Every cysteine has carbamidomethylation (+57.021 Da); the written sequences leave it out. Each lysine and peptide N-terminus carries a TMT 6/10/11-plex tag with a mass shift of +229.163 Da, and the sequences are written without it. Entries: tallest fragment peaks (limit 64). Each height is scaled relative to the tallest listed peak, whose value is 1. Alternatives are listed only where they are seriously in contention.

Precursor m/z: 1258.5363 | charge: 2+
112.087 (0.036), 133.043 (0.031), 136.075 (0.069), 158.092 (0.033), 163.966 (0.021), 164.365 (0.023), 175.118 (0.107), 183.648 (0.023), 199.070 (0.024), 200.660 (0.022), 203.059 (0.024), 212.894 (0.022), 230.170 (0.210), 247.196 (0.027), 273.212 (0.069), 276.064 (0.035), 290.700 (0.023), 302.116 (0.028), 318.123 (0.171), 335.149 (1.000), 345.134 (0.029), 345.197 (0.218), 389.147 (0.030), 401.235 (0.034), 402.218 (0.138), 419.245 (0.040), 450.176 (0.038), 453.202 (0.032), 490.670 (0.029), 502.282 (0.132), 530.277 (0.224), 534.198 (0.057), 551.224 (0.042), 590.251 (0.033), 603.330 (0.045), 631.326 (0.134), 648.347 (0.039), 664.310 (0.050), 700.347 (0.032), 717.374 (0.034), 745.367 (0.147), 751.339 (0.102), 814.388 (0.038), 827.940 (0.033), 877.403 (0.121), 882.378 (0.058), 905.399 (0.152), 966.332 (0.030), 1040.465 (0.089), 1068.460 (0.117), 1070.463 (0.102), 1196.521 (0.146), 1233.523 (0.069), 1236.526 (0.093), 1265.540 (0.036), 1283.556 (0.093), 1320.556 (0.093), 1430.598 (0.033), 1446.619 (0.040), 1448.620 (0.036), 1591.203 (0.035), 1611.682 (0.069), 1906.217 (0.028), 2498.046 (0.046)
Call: N(+0.98)GQTNCYQSYSTMSITDCR
Probability: 99%
Mods: deamidation on N1 | Monoisotopic mass: 2515.0617 Da | Mass error: -1.4 ppm | Backbone bonds with an ion: 17 of 18 | Protein's organism: Bos taurus
Peak assignments:
| m/z | ion |
|---|---|
| 112.087 | imm R-NH3 |
| 133.043 | imm C(cam) |
| 136.075 | imm Y |
| 158.092 | y1-NH3 |
| 175.118 | y1 |
| 230.170 | tag ion |
| 276.064 | internal DC |
| 318.123 | y2-NH3 |
| 335.149 | y2 |
| 345.197 | b1 |
| 402.218 | b2 |
| 450.176 | y3 |
| 502.282 | a3 |
| 530.277 | b3 |
| 534.198 | y4-NH3 |
| 551.224 | y4 |
| 603.330 | a4 |
| 631.326 | b4 |
| 664.310 | y5 |
| 717.374 | a5 |
| 745.367 | b5 |
| 751.339 | y6 |
| 877.403 | a6 |
| 882.378 | y7 |
| 905.399 | b6 |
| 1040.465 | a7 |
| 1068.460 | b7 |
| 1070.463 | y9 |
| 1196.521 | b8 |
| 1233.523 | y10 |
| 1265.540 | b9-H2O |
| 1283.556 | b9 |
| 1320.556 | y11 |
| 1430.598 | y12-H2O |
| 1446.619 | b10 |
| 1448.620 | y12 |
| 1611.682 | y13 |

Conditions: Sample origin: Mus musculus. Experimental condition: strain: C57BL/6J; genotype: wild type. Peptides were produced with trypsin as the protease. The instrument was Orbitrap Fusion Lumos.